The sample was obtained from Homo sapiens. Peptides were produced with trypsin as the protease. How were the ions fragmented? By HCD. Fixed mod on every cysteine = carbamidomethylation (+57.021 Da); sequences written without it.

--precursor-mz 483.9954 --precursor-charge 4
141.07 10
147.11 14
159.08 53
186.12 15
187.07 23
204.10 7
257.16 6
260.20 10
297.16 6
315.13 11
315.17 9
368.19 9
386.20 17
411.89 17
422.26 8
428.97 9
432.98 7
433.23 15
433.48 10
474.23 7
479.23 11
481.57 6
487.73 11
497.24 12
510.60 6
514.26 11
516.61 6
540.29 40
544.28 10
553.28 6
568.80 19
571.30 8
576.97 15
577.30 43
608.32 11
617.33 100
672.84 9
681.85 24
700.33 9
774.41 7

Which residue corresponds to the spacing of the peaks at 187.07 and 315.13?
With a residue mass of 128.06, glutamine (Q) matches the gap of 128.06.

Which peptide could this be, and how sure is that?
DAQAGKEPGGSRAHSSHLK
Confidence in the match: 99%

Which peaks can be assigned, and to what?
147.11 -> y1 | 159.08 -> a2 | 186.12 -> internal GK | 187.07 -> b2 | 257.16 -> internal AGK | 260.20 -> y2 | 297.16 -> internal GKE-H2O | 315.13 -> b3 | 315.17 -> internal GKE | 386.20 -> internal AGKE | 411.89 -> y12+++ | 516.61 -> y15+++ | 540.29 -> y10++ | 553.28 -> b6-H2O | 568.80 -> y11++ | 608.32 -> y12-H2O++ | 617.33 -> y12++ | 681.85 -> y13++ | 700.33 -> b7 | 774.41 -> y15++

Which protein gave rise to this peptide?
Cellular tumor antigen p53 (TP53, P04637), residues 352 to 370.

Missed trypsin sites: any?
After K6 and R12; 2 in total.

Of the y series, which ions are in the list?
y1, y2, y10, y11, y12, y13 and y15.

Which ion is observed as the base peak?
The identity of the m/z 617.33 peak is y12++: the last 12 residues (PGGSRAHSSHLK), charge 2+.